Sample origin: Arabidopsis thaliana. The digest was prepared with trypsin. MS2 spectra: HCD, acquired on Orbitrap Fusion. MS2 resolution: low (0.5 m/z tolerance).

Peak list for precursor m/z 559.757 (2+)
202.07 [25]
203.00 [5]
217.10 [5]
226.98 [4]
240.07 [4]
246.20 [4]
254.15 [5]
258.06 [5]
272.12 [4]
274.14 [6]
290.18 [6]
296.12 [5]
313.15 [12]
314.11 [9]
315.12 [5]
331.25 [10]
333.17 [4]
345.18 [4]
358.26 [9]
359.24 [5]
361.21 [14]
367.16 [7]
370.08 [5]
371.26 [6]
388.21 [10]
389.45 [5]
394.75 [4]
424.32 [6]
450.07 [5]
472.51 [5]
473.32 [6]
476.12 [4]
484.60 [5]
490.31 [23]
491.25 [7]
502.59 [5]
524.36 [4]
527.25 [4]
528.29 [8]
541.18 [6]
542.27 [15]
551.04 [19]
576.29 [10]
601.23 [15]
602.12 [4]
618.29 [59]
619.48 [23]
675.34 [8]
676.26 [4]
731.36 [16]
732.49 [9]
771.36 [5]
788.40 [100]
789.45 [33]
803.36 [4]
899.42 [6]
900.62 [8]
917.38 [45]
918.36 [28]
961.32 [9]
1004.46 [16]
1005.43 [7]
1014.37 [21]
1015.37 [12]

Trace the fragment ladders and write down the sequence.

The precursor is at m/z 559.757, its charge is 2+, and its neutral mass is 1117.499 Da.

y series, C-terminal end first, starting from the mass of water plus a proton (19.018):
y2 290.18: +271.16 = tentatively D + R, order unknown
y3 361.21: +71.03 = A
y4 490.31: +129.10 = E
y5 618.29: +127.98 = K/Q
y6 731.36: +113.07 = L/I
y7 788.40: +57.04 = G
y8 917.38: +128.98 = E
y9 1004.46: +87.08 = S
Delta mass, final y ion to intact peptide (MH+): 114.05 = N

b series, N-terminal end first, starting from the mass of a proton (1.007):
b2 202.07: +201.06 = tentatively N + S, order unknown
b3 331.25: +129.18 = E
b4 388.21: +56.96 = G

The steps fix NSEGL(K/Q)EA<271.16>, where a mass stands for residues that they leave open. Read L as L or I.

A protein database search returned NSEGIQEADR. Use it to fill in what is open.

271.16 Da is DR, whose residues add up to 271.128.
Its calculated mass is 1117.500 Da, and the precursor gives 1117.499.

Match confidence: near certain
Identified fragments:
290.18	y2
361.21	y3
490.31	y4
618.29	y5
731.36	y6
788.40	y7
394.75	y7^2
917.38	y8
1004.46	y9
202.07	b2
331.25	b3
388.21	b4
272.12	y2-18
601.23	y5-17
771.36	y7-17
899.42	y8-18
313.15	b3-18
370.08	b4-18
371.26	b4-17
551.04	prec-18^2
491.25	y4 13C
602.12	y5-17 13C
619.48	y5 13C
732.49	y6 13C
789.45	y7 13C
918.36	y8 13C
1005.43	y9 13C